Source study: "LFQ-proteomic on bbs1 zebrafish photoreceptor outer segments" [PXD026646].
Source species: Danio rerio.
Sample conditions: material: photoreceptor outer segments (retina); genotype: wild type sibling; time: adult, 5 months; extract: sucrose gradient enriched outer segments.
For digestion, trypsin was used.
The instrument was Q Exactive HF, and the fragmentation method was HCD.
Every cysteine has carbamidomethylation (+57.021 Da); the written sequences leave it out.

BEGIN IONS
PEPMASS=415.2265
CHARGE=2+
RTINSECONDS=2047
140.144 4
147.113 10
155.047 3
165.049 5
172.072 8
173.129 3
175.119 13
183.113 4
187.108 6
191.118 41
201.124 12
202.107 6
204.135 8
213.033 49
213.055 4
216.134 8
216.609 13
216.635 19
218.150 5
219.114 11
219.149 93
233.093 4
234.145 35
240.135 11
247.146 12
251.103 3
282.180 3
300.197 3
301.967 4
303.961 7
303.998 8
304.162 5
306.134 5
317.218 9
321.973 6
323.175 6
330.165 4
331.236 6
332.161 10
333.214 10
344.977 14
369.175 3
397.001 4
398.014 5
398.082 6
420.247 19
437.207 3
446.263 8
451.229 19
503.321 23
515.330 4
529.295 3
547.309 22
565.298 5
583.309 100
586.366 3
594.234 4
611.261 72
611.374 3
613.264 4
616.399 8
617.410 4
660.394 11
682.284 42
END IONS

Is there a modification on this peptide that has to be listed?
No, nothing to report.

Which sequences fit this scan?
FVYSVSK
Match confidence: secure, 98%
Other possibilities: none in contention

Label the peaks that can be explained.
147.11 [y1]; 234.15 [y2]; 333.21 [y3]; 420.25 [y4]; 583.31 [y5]; 247.15 [b2]; 216.13 [y2-H2O]; 565.30 [y5-H2O]; 219.15 [a2]; 437.21 [YSVS internal]

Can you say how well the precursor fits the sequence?
Computed m/z 415.2264, giving +0.4 ppm error.

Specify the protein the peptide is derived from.
Phosphodiesterase (pde6a, Q800E7), residues 546 to 552.

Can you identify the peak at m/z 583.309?
The signal at m/z 583.309 corresponds to y5, namely the last 5 residues (YSVSK), charge 1+.

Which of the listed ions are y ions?
y1, y2, y3, y4 and y5.